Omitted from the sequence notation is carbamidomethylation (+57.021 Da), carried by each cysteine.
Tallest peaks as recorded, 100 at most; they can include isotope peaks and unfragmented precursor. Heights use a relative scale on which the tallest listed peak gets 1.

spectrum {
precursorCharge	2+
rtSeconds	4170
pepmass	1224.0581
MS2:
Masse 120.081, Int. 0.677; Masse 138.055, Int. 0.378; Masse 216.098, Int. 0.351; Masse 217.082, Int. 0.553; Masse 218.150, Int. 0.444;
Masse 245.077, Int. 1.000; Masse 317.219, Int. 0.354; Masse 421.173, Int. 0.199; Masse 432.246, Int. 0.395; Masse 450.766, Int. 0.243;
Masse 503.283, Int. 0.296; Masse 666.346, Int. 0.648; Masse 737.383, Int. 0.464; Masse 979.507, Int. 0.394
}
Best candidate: DEFTNTCAADTEIELAYADVAK
Probability: 0.90
Monoisotopic mass: 2446.0846 Da
Precursor error: +7.0 ppm
Matched intensity: 90%
Cleavages seen: 8 of 21
Source protein: Chloride intracellular channel protein (CLIC5, A0A3Q2H2M2)
Neutral mass: 2446.102 Da
Order not shown by the fragments: D1-E2, F3-I13, E14-L15, A21-K22
Peak labels: [(218.150, "y2"), (317.219, "y3"), (432.246, "y4"), (503.283, "y5"), (666.346, "y6"), (737.383, "y7"), (979.507, "y9"), (245.077, "b2"), (217.082, "a2"), (216.098, "internal TN"), (421.173, "internal AYAD"), (120.081, "imm F")]

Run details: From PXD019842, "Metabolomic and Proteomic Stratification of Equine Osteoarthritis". The biological material was derived from Equus caballus. Conditions of this sample: material: synovial fluid; extract: ProteoMiner depleted. Digestion protease: trypsin. Run on Q Exactive.